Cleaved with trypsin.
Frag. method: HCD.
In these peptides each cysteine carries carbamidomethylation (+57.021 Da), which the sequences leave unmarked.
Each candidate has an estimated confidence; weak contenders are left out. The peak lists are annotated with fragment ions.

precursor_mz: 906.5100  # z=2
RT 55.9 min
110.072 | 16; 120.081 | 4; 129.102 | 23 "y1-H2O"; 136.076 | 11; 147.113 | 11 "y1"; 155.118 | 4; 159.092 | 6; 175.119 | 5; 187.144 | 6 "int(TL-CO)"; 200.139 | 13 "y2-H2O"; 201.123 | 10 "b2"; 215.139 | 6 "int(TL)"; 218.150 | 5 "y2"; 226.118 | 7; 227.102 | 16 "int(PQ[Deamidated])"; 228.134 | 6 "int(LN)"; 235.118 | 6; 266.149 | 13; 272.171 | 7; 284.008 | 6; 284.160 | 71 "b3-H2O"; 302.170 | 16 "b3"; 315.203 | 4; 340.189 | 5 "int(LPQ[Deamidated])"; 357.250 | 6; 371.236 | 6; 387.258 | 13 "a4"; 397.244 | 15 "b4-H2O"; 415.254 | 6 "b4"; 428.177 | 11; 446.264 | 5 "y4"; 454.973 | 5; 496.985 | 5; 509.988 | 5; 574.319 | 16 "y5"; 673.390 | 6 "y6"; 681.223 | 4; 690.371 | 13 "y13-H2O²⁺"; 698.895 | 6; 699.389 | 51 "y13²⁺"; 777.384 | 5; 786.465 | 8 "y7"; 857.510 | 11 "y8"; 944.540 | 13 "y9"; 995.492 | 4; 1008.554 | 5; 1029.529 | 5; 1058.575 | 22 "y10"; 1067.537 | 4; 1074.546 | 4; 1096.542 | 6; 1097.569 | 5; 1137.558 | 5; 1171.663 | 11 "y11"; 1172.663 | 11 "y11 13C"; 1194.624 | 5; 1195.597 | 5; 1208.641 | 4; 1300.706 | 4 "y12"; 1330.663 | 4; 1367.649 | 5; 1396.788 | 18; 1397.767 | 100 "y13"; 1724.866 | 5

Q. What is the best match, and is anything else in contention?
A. ISTLPQ[Deamidated]LNSALVQDLAK [98%]

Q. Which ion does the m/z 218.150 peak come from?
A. The identity of the m/z 218.150 peak is y2: the last 2 residues (AK), charge 1+.

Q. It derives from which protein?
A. G2/mitotic-specific cyclin-B1 (CCNB1, P14635), residues 412 to 428.